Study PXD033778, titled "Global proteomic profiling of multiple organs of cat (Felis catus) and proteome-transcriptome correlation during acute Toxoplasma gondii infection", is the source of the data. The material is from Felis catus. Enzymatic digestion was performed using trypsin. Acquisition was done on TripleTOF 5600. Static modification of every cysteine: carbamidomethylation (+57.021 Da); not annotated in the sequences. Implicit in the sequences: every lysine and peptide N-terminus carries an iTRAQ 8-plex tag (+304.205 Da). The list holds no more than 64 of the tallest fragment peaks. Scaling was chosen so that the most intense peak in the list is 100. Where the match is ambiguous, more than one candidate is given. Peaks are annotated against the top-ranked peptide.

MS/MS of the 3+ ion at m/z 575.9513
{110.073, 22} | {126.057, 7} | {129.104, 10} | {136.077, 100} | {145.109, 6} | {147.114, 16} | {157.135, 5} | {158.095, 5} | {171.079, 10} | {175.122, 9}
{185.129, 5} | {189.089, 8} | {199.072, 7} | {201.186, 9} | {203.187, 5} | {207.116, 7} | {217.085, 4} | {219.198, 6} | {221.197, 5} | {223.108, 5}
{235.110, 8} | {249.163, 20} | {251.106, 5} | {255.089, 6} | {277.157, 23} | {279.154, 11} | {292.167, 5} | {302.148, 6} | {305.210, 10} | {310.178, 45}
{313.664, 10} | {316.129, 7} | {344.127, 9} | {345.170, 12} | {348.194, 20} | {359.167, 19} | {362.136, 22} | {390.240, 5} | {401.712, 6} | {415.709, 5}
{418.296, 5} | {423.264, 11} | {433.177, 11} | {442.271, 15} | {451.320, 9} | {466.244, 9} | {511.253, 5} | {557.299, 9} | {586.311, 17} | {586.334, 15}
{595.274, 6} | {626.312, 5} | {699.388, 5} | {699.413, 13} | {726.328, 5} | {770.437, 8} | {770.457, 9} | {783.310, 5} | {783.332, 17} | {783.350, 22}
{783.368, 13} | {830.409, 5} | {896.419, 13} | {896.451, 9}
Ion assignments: 783.350 [y7], 110.073 [H immonium], 359.167 [b3²⁺], 442.271 [b1], 896.419 [y8], 279.154 [b2²⁺], 305.210 [cleaved tag], 466.244 [y4], 557.299 [b2], 175.122 [y1], 302.148 [y3-NH3], 595.274 [y5], 415.709 [b4²⁺], 158.095 [y1-NH3], 726.328 [y6], 830.409 [b4]
Top candidate: HDCLLGMEFSGR
Match probability: 0.90
Modifications: only the fixed ones; Calculated monoisotopic mass: 1724.8281 Da; Organism: Felis catus; Stretches of unproven order: F9-G11